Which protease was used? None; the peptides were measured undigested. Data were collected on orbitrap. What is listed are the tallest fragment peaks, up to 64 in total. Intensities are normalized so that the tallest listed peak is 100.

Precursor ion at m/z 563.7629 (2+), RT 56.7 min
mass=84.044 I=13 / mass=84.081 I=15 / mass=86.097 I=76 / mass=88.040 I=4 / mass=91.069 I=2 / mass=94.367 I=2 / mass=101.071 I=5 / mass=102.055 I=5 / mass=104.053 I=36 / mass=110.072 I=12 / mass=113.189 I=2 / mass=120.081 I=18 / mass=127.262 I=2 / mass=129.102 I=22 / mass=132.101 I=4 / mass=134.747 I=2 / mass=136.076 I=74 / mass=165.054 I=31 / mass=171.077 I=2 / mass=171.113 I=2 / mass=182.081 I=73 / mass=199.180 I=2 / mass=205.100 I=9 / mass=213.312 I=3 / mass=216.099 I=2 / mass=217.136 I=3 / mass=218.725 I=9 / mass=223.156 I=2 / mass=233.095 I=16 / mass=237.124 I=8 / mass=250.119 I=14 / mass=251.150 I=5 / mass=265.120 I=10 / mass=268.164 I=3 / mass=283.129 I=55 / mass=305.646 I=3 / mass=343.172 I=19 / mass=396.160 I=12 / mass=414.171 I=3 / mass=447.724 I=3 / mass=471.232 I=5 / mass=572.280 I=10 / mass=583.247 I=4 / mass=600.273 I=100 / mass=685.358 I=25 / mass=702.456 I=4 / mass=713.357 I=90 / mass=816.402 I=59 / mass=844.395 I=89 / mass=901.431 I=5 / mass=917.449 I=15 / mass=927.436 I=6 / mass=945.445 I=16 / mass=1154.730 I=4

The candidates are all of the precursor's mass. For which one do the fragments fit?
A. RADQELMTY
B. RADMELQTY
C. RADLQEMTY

RADQELMTY, listed as A. Ion matches (b and y): 9 for A, 5 for B and 7 for C.

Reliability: confident
Interpreted peaks:
- immonium E-H2O, 84.044
- immonium L/I, 86.097
- immonium D, 88.040
- immonium Q, 101.071
- immonium E, 102.055
- immonium M, 104.053
- immonium Y, 136.076
- y1, 182.081
- internal-MT-CO, 205.100
- internal-MT, 233.095
- y2-H2O, 265.120
- y2, 283.129
- b3, 343.172
- y3-H2O, 396.160
- y3, 414.171
- b4, 471.232
- a5, 572.280
- b5-NH3, 583.247
- b5, 600.273
- a6, 685.358
- b6, 713.357
- a7, 816.402
- b7, 844.395
- a8, 917.449
- b8-H2O, 927.436
- b8, 945.445